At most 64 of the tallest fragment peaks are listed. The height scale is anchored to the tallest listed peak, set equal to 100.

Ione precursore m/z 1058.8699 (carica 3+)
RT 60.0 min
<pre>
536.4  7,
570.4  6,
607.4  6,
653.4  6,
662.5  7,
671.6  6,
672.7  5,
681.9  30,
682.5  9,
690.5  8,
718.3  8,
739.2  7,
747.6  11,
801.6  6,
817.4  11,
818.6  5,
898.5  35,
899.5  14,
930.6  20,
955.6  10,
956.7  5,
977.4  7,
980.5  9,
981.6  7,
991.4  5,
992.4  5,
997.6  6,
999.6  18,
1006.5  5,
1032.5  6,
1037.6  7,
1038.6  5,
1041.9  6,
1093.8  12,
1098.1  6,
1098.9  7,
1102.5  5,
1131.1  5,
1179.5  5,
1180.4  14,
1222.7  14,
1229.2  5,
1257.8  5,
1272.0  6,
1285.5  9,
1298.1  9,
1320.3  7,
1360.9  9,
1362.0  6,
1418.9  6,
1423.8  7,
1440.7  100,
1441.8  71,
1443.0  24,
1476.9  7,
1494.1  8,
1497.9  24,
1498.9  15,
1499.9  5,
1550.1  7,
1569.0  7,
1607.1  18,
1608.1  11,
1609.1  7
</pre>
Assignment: [Carbamidomethyl]-ALSDHHVYLEGTLLKPNMVTPGHAC[Carbamidomethyl]TQK
Confidence: tentative
Other contenders: ALSDH[Carbamidomethyl]HVYLEGTLLKPNMVTPGHAC[Carbamidomethyl]TQK - doubtful; ALSDHH[Carbamidomethyl]VYLEGTLLKPNMVTPGHAC[Carbamidomethyl]TQK - doubtful
The peaks do not settle the modification site.
Fragment ions for the first candidate:
1440.7  y13
1441.8  y13+i
898.5  y8
999.6  y9
1607.1  b14
1222.7  b10
899.5  y8+i
1093.8  b9
817.4  b7
747.6  b13²⁺
1608.1  b14+i
1298.1  y23²⁺
980.5  b8
718.3  b6
536.4  y4
1320.3  b24²⁺
977.4  y18²⁺
1569.0  y14
1098.1  y20²⁺
801.6  y7
607.4  y5
1041.9  y19²⁺
1229.2  y22²⁺
818.6  b7+i

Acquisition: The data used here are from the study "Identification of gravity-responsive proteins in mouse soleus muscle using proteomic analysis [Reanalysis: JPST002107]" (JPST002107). The sample under study is from Mus musculus. Proteins were subjected to digestion with trypsin. Which instrument and fragmentation? LTQ Orbitrap Elite and CID. MS2 resolution: low (0.5 m/z tolerance).